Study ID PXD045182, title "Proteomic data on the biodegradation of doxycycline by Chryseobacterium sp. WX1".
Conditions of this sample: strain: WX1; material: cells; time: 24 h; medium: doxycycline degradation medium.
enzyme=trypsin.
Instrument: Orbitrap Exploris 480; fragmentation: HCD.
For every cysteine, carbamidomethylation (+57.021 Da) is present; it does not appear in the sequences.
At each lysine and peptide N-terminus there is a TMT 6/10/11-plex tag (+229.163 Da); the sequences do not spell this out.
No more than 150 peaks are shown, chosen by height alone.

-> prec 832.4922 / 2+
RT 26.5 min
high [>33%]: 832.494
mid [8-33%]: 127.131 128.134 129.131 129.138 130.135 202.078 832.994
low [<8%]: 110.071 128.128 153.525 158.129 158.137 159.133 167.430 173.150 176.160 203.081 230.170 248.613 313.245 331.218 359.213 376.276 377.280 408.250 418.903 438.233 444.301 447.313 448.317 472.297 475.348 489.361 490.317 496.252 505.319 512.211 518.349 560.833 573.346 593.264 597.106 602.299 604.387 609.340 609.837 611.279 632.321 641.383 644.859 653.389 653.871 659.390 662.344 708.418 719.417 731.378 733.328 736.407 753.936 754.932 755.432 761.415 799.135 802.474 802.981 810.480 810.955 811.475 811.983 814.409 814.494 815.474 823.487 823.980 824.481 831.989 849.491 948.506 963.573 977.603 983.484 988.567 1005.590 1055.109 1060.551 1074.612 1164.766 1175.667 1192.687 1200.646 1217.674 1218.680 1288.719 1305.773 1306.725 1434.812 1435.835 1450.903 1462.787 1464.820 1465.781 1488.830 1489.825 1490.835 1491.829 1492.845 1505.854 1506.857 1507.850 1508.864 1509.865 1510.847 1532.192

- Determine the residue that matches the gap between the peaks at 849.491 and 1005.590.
  The gap comes to 156.099. The residue that fits is arginine (R), residue mass 156.101.

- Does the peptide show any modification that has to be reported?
  No modification to report.

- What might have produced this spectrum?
  EITYLRPDAK - 99%

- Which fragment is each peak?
  376.28 y1; 447.31 y2; 659.39 y4; 408.25 y5(2+); 1192.69 y8; 1305.77 y9; 653.39 y9(2+); 359.21 b1; 472.30 b2; 573.35 b3; 736.41 b4; 849.49 b5; 1005.59 b6; 1217.67 b8; 609.34 b8(2+); 1288.72 b9; 644.86 b9(2+); 641.38 y4-H2O; 1074.61 y7-NH3; 1175.67 y8-NH3; 988.57 b6-NH3; 1200.65 b8-NH3; 331.22 a1; 444.30 a2; 977.60 a6; 823.49 precursor-H2O(2+); 823.98 precursor-NH3(2+); 832.49 precursor(2+); 230.17 cleaved tag; 127.13 reporter ion; 128.13 reporter ion; 128.13 reporter ion; 129.13 reporter ion; 129.14 reporter ion; 130.14 reporter ion; 377.28 y1 isotope; 448.32 y2 isotope; 609.84 b8(2+) isotope; 824.48 precursor-NH3(2+) isotope; 832.99 precursor(2+) isotope; 1218.68 b8 isotope